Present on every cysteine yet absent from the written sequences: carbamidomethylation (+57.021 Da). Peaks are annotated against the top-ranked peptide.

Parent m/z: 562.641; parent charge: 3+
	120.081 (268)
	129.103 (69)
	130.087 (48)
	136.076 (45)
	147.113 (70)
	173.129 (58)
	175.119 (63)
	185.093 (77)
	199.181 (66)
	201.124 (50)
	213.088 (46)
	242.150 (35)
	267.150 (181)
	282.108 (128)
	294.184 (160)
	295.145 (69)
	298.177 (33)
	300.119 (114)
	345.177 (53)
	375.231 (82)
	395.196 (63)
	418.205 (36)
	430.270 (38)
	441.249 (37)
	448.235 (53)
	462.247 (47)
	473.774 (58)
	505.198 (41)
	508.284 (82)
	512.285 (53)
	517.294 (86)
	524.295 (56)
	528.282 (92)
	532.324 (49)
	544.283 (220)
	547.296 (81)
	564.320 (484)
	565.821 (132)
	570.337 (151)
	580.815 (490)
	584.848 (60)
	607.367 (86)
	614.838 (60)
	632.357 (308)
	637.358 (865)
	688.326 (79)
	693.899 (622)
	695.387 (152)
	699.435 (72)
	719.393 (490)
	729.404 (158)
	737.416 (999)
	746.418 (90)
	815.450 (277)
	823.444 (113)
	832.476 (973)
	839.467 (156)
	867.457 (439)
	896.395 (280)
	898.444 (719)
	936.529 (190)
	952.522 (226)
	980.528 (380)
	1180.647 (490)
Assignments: 147.11 is y1, 294.18 is y2, 441.25 is y3, 528.28 is y4, 867.46 is y7, 512.29 is y8²⁺, 580.82 is y9²⁺, 637.36 is y10²⁺, 693.90 is y11²⁺, 737.42 is y12²⁺, 524.30 is y13³⁺, 213.09 is b2, 300.12 is b3, 129.10 is y1-H2O, 130.09 is y1-NH3, 282.11 is b3-H2O, 395.20 is b4-H2O, 185.09 is a2, 298.18 is internal PSI, 120.08 is immonium F
Sequence: DPSILHRPELSFFK [0.99]
PTMs: none
Molecular formula: C79H120N20O21
Explained intensity: 38%
Precursor neutral mass: 1684.901 Da
Residues the ladder does not order: P8-L10

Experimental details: Species listed for the study: Homo sapiens and Toxoplasma gondii RH. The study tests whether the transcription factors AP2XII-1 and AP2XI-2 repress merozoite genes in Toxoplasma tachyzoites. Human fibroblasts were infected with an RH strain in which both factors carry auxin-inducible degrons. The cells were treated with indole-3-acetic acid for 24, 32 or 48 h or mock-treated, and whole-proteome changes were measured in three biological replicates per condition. Sample details: strain: RH AP2XII-1 mAID / AP2XI-2 mAID; material: infected human foreskin fibroblast cells; genotype: AP2XII-1 and AP2XI-2 conditional double knockdown (auxin-inducible degron); treatment: indole-3-acetic acid (AP2 depletion); time: 48 h; medium: DMEM with 10% fetal bovine serum. Digest: trypsin. The mass spectrometer used for acquisition was Q Exactive HF.